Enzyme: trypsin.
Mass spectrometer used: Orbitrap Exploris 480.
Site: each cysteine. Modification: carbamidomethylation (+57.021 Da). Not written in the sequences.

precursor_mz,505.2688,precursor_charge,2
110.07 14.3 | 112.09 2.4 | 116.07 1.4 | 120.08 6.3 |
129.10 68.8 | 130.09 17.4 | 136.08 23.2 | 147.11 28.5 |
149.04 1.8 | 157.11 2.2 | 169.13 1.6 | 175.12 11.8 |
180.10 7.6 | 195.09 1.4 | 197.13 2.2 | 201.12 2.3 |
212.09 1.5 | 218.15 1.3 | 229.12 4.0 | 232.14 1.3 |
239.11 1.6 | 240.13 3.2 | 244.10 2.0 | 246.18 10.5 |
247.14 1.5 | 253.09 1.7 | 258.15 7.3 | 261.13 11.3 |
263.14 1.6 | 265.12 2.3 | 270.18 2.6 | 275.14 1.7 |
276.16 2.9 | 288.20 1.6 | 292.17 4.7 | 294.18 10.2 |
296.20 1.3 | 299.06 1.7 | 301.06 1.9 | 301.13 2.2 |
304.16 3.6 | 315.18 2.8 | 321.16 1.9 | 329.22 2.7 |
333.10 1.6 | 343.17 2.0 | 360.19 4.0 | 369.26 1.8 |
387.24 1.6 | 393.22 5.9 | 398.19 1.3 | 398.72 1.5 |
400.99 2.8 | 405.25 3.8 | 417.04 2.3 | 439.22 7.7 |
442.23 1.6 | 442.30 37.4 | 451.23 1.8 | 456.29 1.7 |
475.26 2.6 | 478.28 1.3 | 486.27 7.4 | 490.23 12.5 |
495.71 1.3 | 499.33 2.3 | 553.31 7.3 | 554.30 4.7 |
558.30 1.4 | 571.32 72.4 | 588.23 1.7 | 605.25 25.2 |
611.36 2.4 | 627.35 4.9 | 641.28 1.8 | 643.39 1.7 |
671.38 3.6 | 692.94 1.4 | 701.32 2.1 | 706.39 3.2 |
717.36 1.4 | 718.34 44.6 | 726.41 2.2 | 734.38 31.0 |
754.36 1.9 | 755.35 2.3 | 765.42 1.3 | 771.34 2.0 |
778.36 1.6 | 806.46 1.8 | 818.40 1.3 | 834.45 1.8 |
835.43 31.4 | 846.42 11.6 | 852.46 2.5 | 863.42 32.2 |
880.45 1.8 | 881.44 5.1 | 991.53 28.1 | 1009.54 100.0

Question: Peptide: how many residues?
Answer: Its length is 8 residues.

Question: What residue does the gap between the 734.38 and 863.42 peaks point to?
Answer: The gap equals 129.04 and corresponds to glutamate (E), which has a residue mass of 129.04.

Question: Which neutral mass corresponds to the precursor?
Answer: Multiplying (m/z − 1.00728) by 2 gives a neutral mass of 1008.523 Da.

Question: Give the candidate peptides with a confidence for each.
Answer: {"RVISDYEK": "confident, 99%"}

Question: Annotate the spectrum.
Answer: imm R-NH3 at 112.09 | y1-H2O at 129.10 | y1-NH3 at 130.09 | imm Y at 136.08 | y1 at 147.11 | y2-H2O at 258.15 | y2 at 276.16 | b3 at 369.26 | y3 at 439.22 | b4 at 456.29 | b5-H2O at 553.31 | b5-NH3 at 554.30 | b5 at 571.32 | y5 at 641.28 | a6 at 706.39 | b6-NH3 at 717.36 | b6 at 734.38 | y6 at 754.36 | a7 at 835.43 | b7 at 863.42 | parent at 1009.54

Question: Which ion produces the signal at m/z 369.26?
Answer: At m/z 369.26: b3, corresponding to the first 3 residues (RVI), charge 1+.

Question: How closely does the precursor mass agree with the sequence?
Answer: The expected m/z is 505.2693, making the error -1.0 ppm.

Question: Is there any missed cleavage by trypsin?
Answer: Yes, 1; the enzyme did not cut after R1.